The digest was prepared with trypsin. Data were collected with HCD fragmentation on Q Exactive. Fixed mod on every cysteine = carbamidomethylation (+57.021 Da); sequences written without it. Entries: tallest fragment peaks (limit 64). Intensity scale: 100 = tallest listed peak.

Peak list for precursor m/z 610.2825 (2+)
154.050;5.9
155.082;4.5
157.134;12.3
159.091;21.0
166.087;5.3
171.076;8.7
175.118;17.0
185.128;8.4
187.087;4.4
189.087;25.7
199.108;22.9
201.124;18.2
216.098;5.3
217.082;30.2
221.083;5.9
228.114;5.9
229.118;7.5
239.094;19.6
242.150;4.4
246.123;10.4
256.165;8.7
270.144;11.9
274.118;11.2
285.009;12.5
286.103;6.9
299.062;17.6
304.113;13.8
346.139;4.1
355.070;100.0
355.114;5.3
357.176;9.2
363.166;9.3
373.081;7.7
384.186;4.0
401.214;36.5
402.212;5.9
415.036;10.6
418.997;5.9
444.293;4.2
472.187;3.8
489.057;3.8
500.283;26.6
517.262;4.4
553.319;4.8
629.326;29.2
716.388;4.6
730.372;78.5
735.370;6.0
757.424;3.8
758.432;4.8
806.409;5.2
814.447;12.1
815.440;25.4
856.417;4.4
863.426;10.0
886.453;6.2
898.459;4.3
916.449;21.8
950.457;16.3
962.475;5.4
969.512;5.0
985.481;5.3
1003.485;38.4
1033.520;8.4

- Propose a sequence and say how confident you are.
  SESWTEVPER
Reliability: very high

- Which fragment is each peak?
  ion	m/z
y1	175.118
y3	401.214
y4	500.283
y5	629.326
y6	730.372
y7	916.449
y8	1003.485
b2	217.082
b3	304.113
y3-17	384.186
y6-17(2+)	357.176
y8-18	985.481
b3-18	286.103
b4-18	472.187
a2	189.087
internal-EV-28	201.124
internal-EV	229.118
internal-SW-28	246.123
internal-SW	274.118
immonium W	159.091
Looks chimeric with: AIAM[Oxidation]GPTDGLVR, charge 2, m/z 608.82; its peaks: b2 185.128, b3 256.165, y4 444.293, y7 757.424, y8 814.447